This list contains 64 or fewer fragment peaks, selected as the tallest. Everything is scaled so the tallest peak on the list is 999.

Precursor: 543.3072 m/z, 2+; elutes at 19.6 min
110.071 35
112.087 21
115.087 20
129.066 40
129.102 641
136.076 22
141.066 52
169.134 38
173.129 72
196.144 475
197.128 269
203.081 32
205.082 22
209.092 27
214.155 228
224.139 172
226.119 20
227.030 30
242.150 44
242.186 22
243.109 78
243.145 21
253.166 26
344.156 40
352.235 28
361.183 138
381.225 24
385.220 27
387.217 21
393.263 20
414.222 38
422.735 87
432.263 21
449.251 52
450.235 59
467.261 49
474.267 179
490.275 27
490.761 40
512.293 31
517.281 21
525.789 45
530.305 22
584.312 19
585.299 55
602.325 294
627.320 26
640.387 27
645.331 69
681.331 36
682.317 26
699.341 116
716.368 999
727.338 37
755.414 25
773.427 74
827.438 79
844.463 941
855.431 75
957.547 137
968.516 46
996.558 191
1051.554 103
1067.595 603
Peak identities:
mz,ion
716.368,y6
844.463,y7
602.325,y5
214.155,a2
996.558,b8
474.267,y4
224.139,b2-H2O
361.183,y3
957.547,y8
699.341,y6-NH3
422.735,y7++
827.438,y7-NH3
243.109,internal-NQ
585.299,y5-NH3
467.261,b4-NH3
242.150,b2
344.156,y3-NH3
414.222,y7-NH3++
512.293,internal-NQIR
352.235,b3-H2O
490.275,b8-NH3++
385.220,internal-IRD
205.082,y2
242.186,internal-LK
112.087,R-NH3 immonium
432.263,b7-H2O++
243.145,internal-KN
584.312,y5-H2O
Candidates, best first:
* QLKNQIRDA (0.99)
Mods: none
Elemental formula: C45H80N16O15
Monoisotopic mass: 1084.5989 Da
Backbone bonds with an ion: 8 of 8
Protein: Guanine nucleotide-binding protein G(I)/G(S)/G(T) subunit beta-1 (GNB1, P62873)
Protein positions: 13-21
Protein's organism: Homo sapiens
Precursor neutral mass: 1084.600 Da
Residues whose order the peaks leave open: none

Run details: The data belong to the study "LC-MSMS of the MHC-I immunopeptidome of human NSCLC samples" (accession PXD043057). The sample derives from Homo sapiens. The sample: material: lung tumor tissue; clinical group: non-small cell lung carcinoma; extract: MHC class I immunoprecipitation (W6/32), eluted peptides. Sample preparation did not include digestion with a protease. The mass spectrometer used for acquisition was orbitrap.